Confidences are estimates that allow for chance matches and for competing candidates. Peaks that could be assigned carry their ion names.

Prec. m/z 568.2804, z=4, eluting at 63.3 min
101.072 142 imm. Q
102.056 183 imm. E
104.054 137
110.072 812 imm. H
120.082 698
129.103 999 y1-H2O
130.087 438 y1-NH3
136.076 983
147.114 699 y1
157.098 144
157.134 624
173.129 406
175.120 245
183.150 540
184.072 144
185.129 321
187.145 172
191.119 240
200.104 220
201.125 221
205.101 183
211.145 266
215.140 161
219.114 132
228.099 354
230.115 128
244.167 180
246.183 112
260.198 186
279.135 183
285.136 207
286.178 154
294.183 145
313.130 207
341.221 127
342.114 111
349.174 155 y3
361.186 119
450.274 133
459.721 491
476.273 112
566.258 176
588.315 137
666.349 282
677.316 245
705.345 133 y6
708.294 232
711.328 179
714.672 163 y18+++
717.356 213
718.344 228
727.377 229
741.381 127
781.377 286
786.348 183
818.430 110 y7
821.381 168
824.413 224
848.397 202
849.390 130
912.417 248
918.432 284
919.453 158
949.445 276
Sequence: KLDNERDDLESHLQEVSDK
ID confidence: 90%
PTMs: none; Molecular formula: C93H152N28O38; Theoretical neutral mass: 2269.0822 Da; Matched intensity: 23%; Bond coverage: 5 of 18; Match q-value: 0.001; Measured neutral mass: 2269.092 Da
Probable second peptide in the scan: AITMEINEGR (2+, m/z 567.29): y1 at 175.120; b2 at 185.129; b3 at 286.178; y3 at 361.186; y5 at 588.315; y6 at 717.356; y7 at 848.397; y8 at 949.445

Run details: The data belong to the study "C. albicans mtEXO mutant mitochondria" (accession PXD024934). The sample analysed here came from Candida albicans. Sample conditions: material: isolated mitochondria; extract: FASP trypsin digest. For digestion, trypsin was used. Acquisition: HCD on LTQ Orbitrap Elite.